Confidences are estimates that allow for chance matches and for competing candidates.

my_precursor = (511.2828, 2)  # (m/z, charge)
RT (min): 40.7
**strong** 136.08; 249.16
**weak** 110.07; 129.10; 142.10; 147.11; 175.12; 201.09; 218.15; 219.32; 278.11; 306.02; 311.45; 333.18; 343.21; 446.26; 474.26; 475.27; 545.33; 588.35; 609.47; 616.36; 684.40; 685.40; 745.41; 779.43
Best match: LYEAVIDAK (0.99)
Intensity explained: 68%; Backbone bonds with an ion: 7 of 8; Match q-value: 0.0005; Measured neutral mass: 1020.551 Da
Fragment annotation: y1 +K (147.11), y2 +A (218.15), y3 +D (333.18), y4 +I (446.26), y5 +V (545.33), y6 +A (616.36), y7 +E (745.41), y1-H2O (129.10), a2 (249.16), int(EA) (201.09), Y immonium (136.08)

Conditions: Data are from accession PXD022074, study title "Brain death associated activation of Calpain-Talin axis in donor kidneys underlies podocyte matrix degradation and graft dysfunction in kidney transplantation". Material from Homo sapiens was analysed. The study asks whether proteolytic degradation of podocyte cytoskeletal proteins in kidneys donated after brain death relates to post-transplant graft dysfunction. Pooled donor kidney biopsies from suboptimal and good outcome groups were separated by SDS-PAGE, and gel lanes were cut into slices for protein topography and migration analysis (PROTOMAP). Each pool was run in two aliquot lanes. Conditions of this sample: run type: fraction series; material: kidney cortex biopsy, pooled; fraction: gel slice 03. The digesting enzyme was trypsin. Which instrument? Q Exactive HF.